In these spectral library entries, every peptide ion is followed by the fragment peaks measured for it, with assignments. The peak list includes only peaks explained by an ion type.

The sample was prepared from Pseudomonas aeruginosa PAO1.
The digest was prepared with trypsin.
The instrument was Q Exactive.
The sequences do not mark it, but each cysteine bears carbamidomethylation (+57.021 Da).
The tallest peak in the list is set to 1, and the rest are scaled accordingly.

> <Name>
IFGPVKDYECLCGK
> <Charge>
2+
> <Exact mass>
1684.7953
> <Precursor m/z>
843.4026
# m/z,norm. int.,annotation
155.081,0.14,int GP
204.134,0.50,y2
233.164,0.53,a2
254.150,0.14,int GPV
261.158,0.17,b2
347.138,0.13,y3-NH3
364.166,1.00,y3
684.819,0.16,y11^2
713.329,0.70,y12^2
713.829,0.71,y12^2 isotope
786.861,0.69,y13^2
929.380,0.35,y7
1044.412,0.61,y8
1172.497,0.60,y9
1322.651,0.17,b11
1425.641,0.35,y12
$$$$
Reliability: 99%

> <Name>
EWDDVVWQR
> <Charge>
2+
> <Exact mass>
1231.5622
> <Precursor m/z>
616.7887
# m/z,norm. int.,annotation
159.091,0.41,immonium W
175.119,0.37,y1
187.107,0.06,int DV-CO
203.066,0.04,int DD-CO
215.102,0.05,int DV
231.060,0.06,int DD
286.151,0.22,y2-NH3
288.133,0.32,a2
298.118,0.62,b2-H2O
303.177,0.22,y2
315.144,0.05,int WQ
316.127,0.05,b2
330.129,0.11,int DDV
413.144,0.28,b3-H2O
417.138,0.04,int WDD
472.231,0.14,y3-NH3
489.256,0.86,y3
528.172,0.37,b4-H2O
571.297,0.07,y4-NH3
588.324,1.00,y4
627.235,0.05,b5-H2O
687.391,0.43,y5
802.419,0.38,y6
899.435,0.05,y7-H2O
900.427,0.04,y7-NH3
917.445,0.70,y7
$$$$
Reliability: 99%